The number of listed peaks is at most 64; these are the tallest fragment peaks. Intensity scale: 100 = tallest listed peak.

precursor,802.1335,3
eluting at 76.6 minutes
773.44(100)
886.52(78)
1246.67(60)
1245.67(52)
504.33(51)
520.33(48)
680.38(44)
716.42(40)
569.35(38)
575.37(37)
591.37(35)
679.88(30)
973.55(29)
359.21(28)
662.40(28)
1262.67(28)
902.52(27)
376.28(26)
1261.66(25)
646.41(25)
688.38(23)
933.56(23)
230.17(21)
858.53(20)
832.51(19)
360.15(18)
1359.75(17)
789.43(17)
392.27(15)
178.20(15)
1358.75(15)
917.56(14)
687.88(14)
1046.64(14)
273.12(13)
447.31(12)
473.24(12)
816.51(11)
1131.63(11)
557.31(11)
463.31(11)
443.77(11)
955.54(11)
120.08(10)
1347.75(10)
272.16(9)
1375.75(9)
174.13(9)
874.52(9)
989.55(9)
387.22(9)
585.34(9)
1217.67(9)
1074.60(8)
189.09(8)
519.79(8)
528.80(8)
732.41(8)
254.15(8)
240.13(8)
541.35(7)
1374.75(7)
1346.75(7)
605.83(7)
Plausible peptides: no reliable match

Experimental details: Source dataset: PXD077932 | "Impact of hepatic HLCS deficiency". The sample was obtained from Mus musculus. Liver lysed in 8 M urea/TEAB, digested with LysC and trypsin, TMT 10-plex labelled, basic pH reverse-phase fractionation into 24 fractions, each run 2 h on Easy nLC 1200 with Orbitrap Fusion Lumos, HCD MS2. Cleavage enzyme: trypsin. Mass spectrometer Orbitrap Fusion Lumos, fragmentation HCD.